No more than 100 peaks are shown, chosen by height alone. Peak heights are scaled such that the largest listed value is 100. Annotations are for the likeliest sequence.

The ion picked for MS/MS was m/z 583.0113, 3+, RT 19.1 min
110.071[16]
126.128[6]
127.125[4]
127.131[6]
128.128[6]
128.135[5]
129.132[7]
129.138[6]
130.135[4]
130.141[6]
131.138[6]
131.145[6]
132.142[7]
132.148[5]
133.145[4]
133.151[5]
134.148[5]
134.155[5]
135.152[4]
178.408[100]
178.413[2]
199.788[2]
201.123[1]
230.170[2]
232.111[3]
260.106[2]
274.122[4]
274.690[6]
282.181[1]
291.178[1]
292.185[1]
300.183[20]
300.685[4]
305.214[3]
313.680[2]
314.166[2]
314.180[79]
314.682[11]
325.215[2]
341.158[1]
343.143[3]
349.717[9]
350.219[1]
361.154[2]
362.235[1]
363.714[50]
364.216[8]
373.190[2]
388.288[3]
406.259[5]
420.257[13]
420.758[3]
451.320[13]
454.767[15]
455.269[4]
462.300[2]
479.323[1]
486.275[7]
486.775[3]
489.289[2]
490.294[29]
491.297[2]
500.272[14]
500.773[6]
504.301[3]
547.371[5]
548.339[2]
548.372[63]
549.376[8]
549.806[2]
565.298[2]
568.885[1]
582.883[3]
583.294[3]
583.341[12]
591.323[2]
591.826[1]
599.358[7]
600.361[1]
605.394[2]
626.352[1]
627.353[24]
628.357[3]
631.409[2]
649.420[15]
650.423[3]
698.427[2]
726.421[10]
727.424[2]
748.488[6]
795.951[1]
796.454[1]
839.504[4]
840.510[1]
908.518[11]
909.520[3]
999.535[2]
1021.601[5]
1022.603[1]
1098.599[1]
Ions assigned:
451.320	y1 +K(tmtpro)
548.372	y2 +P
274.690	y2^2
649.420	y3 +T
325.215	y3^2
748.488	y4 +V
908.518	y5 +C(cam)
454.767	y5^2
1021.601	y6 +I
362.235	b1 +(tmtpro)-G
490.294	b2 +Q
627.353	b3 +H
314.180	b3^2
726.421	b4 +V
363.714	b4^2
839.504	b5 +I
420.257	b5^2
999.535	b6 +C(cam)
500.272	b6^2
1098.599	b7 +V
549.806	b7^2
631.409	y3-H2O
591.323	b8-H2O^2
462.300	a2
599.358	a3
698.427	a4
201.123	internal VT
232.111	internal C(cam)V-CO
260.106	internal C(cam)V
274.122	internal IC(cam)
343.143	internal C(cam)VT-H2O
350.219	internal HVI
361.154	internal C(cam)VT
373.190	internal VIC(cam)
110.071	Imm-H
305.214	cleaved tag
126.128	reporter
127.125	reporter
127.131	reporter
128.128	reporter
128.135	reporter
129.132	reporter
129.138	reporter
130.135	reporter
130.141	reporter
131.138	reporter
131.145	reporter
132.142	reporter
132.148	reporter
133.145	reporter
133.151	reporter
134.148	reporter
134.155	reporter
135.152	reporter
314.682	b3^2+i
364.216	b4^2+i
420.758	b5^2+i
455.269	y5^2+i
491.297	b2+i
500.773	b6^2+i
549.376	y2+i
591.826	b8-H2O^2+i
600.361	a3+i
628.357	b3+i
650.423	y3+i
727.424	b4+i
840.510	b5+i
909.520	y5+i
1022.603	y6+i
Ranked matches:
1) (tmtpro)-GQHVIC(cam)VTPK(tmtpro) - confident, 99%
Mods: a TMTpro tag on the N-terminus, carbamidomethylation on C6 and a TMTpro tag on K10 | Formula: C65[13C]14H133N17[15N]4O20S | Theoretical neutral mass: 1746.0108 Da | Cleavages seen: 9 of 9 | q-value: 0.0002 | Protein's organism: Homo sapiens | Neutral mass: 1746.012 Da | Order not fixed by the main ion series: none

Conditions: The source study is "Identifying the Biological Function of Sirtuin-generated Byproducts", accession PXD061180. Species: Homo sapiens. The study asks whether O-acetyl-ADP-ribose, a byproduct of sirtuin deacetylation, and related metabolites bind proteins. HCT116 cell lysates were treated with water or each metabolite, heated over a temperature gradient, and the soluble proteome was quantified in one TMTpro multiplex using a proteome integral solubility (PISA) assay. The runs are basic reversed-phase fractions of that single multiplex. Sample details: strain: HCT116; material: cell lysate; extract: soluble fraction after 48-58 °C heat gradient; multiplexed treatments: water control, O-acetyl-ADP-ribose, ADP-ribose, nicotinamide, NAD, AMP (1 mM each). The proteins were cleaved with trypsin. Instrument and fragmentation method: Orbitrap Fusion Lumos, HCD.